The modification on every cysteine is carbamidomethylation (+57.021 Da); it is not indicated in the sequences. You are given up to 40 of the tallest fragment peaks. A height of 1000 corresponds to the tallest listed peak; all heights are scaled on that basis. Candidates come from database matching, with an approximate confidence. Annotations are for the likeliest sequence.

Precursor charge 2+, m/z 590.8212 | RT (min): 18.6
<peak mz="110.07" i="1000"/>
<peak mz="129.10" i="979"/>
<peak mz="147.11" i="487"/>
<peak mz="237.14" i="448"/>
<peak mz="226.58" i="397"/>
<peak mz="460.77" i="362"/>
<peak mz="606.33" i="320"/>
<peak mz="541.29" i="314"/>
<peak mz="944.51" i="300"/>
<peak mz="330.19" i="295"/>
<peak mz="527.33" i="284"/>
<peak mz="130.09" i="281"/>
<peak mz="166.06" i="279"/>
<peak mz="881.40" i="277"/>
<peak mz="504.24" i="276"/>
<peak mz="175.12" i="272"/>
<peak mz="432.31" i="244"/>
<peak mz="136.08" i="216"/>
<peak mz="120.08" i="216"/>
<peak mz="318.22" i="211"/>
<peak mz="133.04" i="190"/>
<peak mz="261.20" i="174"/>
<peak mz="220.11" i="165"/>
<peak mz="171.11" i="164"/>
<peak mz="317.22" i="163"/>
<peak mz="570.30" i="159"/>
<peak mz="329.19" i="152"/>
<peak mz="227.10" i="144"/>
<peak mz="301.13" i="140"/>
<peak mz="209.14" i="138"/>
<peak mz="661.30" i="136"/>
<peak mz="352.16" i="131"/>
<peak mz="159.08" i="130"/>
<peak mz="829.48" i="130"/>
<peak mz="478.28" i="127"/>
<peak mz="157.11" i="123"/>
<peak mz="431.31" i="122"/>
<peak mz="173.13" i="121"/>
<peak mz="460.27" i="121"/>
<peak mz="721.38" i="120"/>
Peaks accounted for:
| m/z | ion |
|---|---|
| 147.11 | y1 +K |
| 504.24 | y5 |
| 829.48 | y8 +VII |
| 944.51 | y9 +D |
| 541.29 | y10²⁺ +H |
| 237.14 | b2 +VH |
| 352.16 | b3 +D |
| 129.10 | y1-H2O |
| 130.09 | y1-NH3 |
| 209.14 | a2 |
| 110.07 | immonium H |
Sequence: VHDVIIGGNEK 99%
Mods: none; Chemical formula: C51H85N15O17; Theoretical neutral mass: 1179.6248 Da; Intensity explained: 44%; Taxon: Arabidopsis thaliana; Residues whose order the peaks leave open: V4-I6, G7-E10

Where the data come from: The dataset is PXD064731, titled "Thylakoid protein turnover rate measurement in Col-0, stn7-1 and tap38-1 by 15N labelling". organism=Arabidopsis thaliana. Sample conditions: strain: Col-0; genotype: wild type; treatment: 15N metabolic labelling. Proteins were digested with trypsin. MS instrument: Orbitrap Exploris 240 | fragmentation: HCD.